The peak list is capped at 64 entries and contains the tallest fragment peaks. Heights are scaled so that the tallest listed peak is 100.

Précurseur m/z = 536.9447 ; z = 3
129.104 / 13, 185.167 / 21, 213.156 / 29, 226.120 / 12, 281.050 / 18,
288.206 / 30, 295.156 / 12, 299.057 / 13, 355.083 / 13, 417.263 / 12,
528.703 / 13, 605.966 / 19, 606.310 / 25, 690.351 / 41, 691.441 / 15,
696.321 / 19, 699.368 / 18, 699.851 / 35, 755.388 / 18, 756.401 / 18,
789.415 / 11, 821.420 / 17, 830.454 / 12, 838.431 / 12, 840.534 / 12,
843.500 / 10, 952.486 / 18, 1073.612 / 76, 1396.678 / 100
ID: VLSGDKGYVTADDLR [high]
Modifications: none | Formula: C69H113N19O25 | Error: -2.0 ppm | Share of listed intensity explained: 38% | Bond coverage: 7 of 14 | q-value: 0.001 | Neutral mass: 1607.812 Da | Order taken from the database: S3-G7, A11-D13, L14-R15
Labelled peaks:
185.167 a2
288.206 y2
295.156 y5(2+)
690.351 y6
755.388 y14(2+)
789.415 y7
952.486 y8
1396.678 y13

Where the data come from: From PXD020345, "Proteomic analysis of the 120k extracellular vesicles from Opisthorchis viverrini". Source organism: Opisthorchis viverrini. Vesicles from adult fluke culture medium purified by ultracentrifugation and an iodixanol gradient; trypsin shaving, sonication cargo release, Triton/SDS membrane solubilisation; in-gel digestion (5 slices); Eksigent nanoLC C18, TripleTOF 6600, positive mode, information-dependent acquisition. Cleavage enzyme: trypsin. Spectrometer: TripleTOF 6600.